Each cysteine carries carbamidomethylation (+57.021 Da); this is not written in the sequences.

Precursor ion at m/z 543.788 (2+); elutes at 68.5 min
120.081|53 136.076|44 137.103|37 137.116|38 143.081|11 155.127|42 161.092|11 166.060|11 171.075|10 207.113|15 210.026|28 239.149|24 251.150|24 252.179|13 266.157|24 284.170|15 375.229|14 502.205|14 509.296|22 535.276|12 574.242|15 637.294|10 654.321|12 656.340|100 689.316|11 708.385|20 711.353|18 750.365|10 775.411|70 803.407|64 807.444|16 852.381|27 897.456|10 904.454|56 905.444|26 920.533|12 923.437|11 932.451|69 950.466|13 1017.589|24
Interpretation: VR[Label:13C(6)15N(4)]EFNFEK[Label:13C(6)15N(2)] [0.45]
Identified fragments:
y(1) 155.127
y(2) 284.170
b(5) 656.340
b(6) 803.407
b(7) 932.451
y(1)-H2O 137.116
y(2)-H2O 266.157
a(6) 775.411
a(7) 904.454
precursor-NH3++ 535.276
imm(F) 120.081

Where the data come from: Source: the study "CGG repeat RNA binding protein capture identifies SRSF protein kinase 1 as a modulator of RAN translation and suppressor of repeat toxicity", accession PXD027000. The analysed material came from Homo sapiens. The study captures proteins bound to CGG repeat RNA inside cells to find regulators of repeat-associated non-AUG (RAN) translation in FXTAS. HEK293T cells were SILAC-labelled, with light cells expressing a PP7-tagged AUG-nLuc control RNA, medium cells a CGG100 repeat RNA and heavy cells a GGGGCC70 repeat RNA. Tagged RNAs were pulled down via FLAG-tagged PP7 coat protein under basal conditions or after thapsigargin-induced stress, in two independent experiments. Sample details: strain: HEK293T; material: cells; extract: FLAG pull-down of PP7-tagged RNA. Proteins were digested with trypsin. Instrument: Orbitrap Fusion (fragmentation by HCD).